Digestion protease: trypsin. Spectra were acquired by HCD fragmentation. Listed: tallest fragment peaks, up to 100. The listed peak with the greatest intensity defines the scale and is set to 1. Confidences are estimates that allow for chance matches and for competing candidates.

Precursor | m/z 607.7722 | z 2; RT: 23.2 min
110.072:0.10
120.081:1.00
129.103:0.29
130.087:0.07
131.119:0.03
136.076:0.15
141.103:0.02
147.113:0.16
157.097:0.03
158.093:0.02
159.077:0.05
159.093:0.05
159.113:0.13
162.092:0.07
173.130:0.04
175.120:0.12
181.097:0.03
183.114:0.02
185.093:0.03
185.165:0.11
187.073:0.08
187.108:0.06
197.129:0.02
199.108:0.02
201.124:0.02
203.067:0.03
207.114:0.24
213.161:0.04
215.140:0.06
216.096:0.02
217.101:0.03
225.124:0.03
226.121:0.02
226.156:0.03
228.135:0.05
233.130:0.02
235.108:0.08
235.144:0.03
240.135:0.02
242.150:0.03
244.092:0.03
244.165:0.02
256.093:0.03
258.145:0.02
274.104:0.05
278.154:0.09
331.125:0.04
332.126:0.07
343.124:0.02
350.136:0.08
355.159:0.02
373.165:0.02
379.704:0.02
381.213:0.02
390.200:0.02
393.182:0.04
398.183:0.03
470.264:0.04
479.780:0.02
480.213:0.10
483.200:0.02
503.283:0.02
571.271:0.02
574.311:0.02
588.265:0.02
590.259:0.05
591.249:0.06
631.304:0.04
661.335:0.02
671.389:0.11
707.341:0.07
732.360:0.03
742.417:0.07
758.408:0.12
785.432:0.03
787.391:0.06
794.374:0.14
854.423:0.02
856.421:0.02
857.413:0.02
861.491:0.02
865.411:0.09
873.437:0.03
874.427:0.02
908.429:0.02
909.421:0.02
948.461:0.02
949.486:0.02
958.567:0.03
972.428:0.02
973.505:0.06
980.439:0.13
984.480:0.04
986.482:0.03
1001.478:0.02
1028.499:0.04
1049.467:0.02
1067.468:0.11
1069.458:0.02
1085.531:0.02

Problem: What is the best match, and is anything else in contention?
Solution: FSDASVQSDMK
P(correct): 0.99

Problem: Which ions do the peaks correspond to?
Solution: 120.081 (imm(F)), 129.103 (y1-18), 130.087 (y1-17), 147.113 (y1), 159.077 (int AS), 159.113 (int SV-28), 187.073 (int DA), 187.108 (int SV), 203.067 (int SD), 207.114 (a2), 216.096 (int QS), 228.135 (int VQ), 235.108 (b2), 240.135 (int ASV-18), 256.093 (int SDA-18), 258.145 (int ASV), 274.104 (int SDA), 278.154 (y2), 331.125 (int QSD), 332.126 (b3-18), 350.136 (b3), 393.182 (y3), 480.213 (y4), 590.259 (y5-18), 591.249 (y5-17), 707.341 (y6), 794.374 (y7), 865.411 (y8), 980.439 (y9), 1049.467 (y10-18), 1067.468 (y10)